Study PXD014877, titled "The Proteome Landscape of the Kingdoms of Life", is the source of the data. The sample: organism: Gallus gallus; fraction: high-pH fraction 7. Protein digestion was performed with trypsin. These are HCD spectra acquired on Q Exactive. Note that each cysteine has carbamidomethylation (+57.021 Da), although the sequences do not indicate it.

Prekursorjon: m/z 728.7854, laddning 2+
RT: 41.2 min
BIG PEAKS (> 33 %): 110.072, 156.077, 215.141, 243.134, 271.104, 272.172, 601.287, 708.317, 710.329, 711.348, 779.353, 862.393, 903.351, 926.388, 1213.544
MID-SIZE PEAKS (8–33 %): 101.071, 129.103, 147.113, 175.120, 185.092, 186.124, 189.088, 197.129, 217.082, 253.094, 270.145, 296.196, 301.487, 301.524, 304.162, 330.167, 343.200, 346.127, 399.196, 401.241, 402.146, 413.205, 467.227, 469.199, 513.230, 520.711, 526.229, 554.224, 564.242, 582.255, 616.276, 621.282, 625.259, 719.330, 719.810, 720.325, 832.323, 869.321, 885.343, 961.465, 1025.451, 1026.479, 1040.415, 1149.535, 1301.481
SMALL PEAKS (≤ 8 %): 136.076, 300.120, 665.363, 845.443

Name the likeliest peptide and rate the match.
SEEAHAEDSVMDH
P(correct): 99%
Next best: none found

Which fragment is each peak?
mz,ion
110.072,imm. H
156.077,y1
189.088,a2
217.082,b2
253.094,y2-H2O
271.104,y2
346.127,b3
402.146,y3
520.711,y9 2+
526.229,a5
554.224,b5
625.259,b6
832.323,y7
869.321,b8
885.343,y8-H2O
903.351,y8
1040.415,y9
1301.481,b12

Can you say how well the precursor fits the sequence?
A theoretical m/z of 728.7859 puts the error at -0.7 ppm.